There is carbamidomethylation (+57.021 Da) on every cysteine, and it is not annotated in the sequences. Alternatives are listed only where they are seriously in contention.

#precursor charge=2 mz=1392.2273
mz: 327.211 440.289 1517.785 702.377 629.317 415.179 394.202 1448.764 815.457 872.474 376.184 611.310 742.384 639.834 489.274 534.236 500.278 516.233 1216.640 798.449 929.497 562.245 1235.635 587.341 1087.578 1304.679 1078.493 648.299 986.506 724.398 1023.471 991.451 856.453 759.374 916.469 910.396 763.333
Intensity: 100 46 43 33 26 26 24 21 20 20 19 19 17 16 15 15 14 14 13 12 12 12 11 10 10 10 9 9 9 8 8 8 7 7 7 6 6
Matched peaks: 394.202 -> y3, 440.289 -> b4, 702.377 -> b6, 815.457 -> b7, 872.474 -> b8, 929.497 -> b9, 1087.578 -> b11, 1448.764 -> b14, 376.184 -> y3-H2O, 489.274 -> y4-H2O, 798.449 -> b7-NH3, 1216.640 -> b12-H2O, 1517.785 -> b15-H2O, 415.179 -> IEDG internal
Proposed sequence: NVLIFDLGGGTFDVSILTIEDGIFEV
Probability: 0.90
Alternatives: nothing close
Precursor mass error: +3.0 ppm; Share of listed intensity explained: 47%; Measured neutral mass: 2782.440 Da; Cleavage: one end was not made by the enzyme

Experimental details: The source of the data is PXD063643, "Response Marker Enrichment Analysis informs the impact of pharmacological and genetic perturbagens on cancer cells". The sample is from Homo sapiens. Recorded for this sample: strain: HL-60; material: acute myeloid leukaemia cell line cells; health: acute myeloid leukaemia; extract: phosphopeptide enrichment (TiO2). The peptides come from proteins digested with trypsin. Mass spectrometer used: Q Exactive.